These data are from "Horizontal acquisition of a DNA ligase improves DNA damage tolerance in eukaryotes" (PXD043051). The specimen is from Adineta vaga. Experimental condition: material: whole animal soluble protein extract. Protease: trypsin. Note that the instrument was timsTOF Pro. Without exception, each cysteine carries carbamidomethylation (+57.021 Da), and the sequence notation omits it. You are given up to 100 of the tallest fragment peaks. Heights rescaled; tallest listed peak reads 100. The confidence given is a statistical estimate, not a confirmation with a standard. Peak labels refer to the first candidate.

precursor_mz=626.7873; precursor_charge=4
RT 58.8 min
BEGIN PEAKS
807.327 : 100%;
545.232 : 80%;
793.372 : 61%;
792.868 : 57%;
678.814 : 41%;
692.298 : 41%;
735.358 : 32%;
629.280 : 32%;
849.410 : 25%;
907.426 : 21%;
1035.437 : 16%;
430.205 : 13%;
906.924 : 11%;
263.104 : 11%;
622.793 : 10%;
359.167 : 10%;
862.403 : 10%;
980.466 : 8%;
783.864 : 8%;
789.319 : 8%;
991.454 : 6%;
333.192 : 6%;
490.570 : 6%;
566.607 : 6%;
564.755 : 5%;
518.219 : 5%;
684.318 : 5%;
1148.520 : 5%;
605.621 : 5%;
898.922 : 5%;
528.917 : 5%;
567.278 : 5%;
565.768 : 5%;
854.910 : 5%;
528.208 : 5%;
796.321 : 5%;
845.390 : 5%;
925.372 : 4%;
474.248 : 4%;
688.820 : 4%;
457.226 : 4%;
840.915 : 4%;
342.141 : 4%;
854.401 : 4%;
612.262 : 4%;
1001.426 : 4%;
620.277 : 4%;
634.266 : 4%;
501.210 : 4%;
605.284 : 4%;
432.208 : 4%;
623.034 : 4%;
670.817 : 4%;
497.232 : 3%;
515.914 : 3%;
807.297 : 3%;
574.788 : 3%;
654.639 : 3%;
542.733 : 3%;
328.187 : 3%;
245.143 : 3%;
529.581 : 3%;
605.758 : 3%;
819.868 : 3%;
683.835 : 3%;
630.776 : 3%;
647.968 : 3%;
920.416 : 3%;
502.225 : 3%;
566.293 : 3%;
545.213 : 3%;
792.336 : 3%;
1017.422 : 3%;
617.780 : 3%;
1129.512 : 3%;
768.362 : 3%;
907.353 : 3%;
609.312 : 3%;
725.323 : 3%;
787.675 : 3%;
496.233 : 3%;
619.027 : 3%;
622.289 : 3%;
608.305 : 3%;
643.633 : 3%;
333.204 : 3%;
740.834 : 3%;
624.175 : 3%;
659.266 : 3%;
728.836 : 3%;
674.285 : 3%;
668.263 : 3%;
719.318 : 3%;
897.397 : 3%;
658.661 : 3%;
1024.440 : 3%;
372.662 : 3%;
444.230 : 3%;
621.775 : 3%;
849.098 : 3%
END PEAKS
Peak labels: {"333.19": "y2 +WK", "862.40": "y6", "991.45": "y7 +E", "496.23": "y7^2", "564.76": "y8^2 +H", "629.28": "y9^2 +E", "678.81": "y10^2 +V", "735.36": "y11^2 +L", "490.57": "y11^3", "792.87": "y12^2 +D", "528.92": "y12^3", "849.41": "y13^2 +L", "566.61": "y13^3", "906.92": "y14^2 +D", "980.47": "y15^2 +F", "359.17": "b3 +RSD", "430.21": "b4 +A", "545.23": "b5 +D", "692.30": "b6 +F", "807.33": "b7 +D", "920.42": "b8 +L", "1035.44": "b9 +D", "518.22": "b9^2", "1148.52": "b10 +L", "688.82": "b12^2 +VE", "444.23": "y3-H2O", "845.39": "y6-NH3", "620.28": "y9-H2O^2", "783.86": "y12-H2O^2", "342.14": "b3-NH3", "528.21": "b5-NH3", "674.29": "b6-H2O", "789.32": "b7-H2O", "1017.42": "b9-H2O", "622.29": "parent-H2O^4", "263.10": "internal DF", "328.19": "internal DLV", "793.37": "y12^2 iso1", "907.43": "y14^2 iso1"}
Peptide candidates:
  RSDADFDLDLVEHEERDEWK (very high, 99%)
PTMs: none | Chemical formula: C107H158N30O40 | Backbone bonds with an ion: 13 of 19 | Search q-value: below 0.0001